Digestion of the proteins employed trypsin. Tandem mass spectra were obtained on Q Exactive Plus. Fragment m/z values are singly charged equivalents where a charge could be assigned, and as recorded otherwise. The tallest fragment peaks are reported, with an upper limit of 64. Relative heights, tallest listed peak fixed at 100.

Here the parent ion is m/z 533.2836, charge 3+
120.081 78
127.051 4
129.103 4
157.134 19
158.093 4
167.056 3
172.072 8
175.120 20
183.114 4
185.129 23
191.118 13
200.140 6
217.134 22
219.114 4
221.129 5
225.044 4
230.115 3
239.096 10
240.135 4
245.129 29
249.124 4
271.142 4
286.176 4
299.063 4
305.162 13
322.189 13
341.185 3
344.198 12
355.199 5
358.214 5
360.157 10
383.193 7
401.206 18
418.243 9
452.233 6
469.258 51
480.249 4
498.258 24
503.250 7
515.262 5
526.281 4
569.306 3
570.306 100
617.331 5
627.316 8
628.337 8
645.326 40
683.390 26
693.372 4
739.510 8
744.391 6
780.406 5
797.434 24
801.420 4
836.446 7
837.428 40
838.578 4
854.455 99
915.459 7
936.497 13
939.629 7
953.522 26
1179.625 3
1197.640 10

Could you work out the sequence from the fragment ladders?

Precursor m/z 533.2836 at 3+ works out to 1596.829 Da neutral mass.

y ladder from the C-terminus, baseline water + proton = 19.018:
y1 175.120: +156.102 = R
y2 322.189: +147.069 = F
y3 469.258: +147.069 = F
y4 570.306: +101.048 = T
y5 683.390: +113.084 = L/I
y6 797.434: +114.044 = N
y7 854.455: +57.021 = G
y8 953.522: +99.067 = V
y10 1197.640: +244.118 = tentatively F + P, or L/I + M, order unknown
Step from the last y ion to MH+: 400.20 = a stretch that the mass alone does not identify

b series read N-terminus first; origin at a proton (1.007):
b2 185.129: +184.122 = tentatively A + L/I, order unknown
b3 286.176: +101.047 = T
b4 401.206: +115.030 = D
b5 498.258: +97.052 = P
b6 645.326: +147.068 = F
b7 744.391: +99.065 = V
b8 801.420: +57.029 = G
b9 915.459: +114.039 = N

So far the sequence reads {184.122}TDPFVGNLTFFR, with masses in place of the unread parts. Read L as L or I.

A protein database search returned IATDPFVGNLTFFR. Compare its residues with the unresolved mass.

IA accounts for the 184.122 gap (calc. 184.121).
Whole peptide: calculated 1596.830 Da, measured 1596.829.

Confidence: firm, 99%
Fragment annotation: 175.120 is y1; 322.189 is y2; 469.258 is y3; 570.306 is y4; 683.390 is y5; 797.434 is y6; 854.455 is y7; 953.522 is y8; 1197.640 is y10; 185.129 is b2; 286.176 is b3; 401.206 is b4; 498.258 is b5; 645.326 is b6; 744.391 is b7; 801.420 is b8; 915.459 is b9; 158.093 is y1-NH3; 305.162 is y2-NH3; 452.233 is y3-NH3; 780.406 is y6-NH3; 836.446 is y7-H2O; 837.428 is y7-NH3; 936.497 is y8-NH3; 1179.625 is y10-H2O; 383.193 is b4-H2O; 480.249 is b5-H2O; 627.316 is b6-H2O; 157.134 is a2; 617.331 is a6; 172.072 is internal GN; 217.134 is internal PF-CO; 221.129 is internal TF-CO; 245.129 is internal PF; 249.124 is internal TF; 271.142 is internal VGN; 344.198 is internal PFV; 360.157 is internal DPF; 515.262 is internal PFVGN; 120.081 is imm F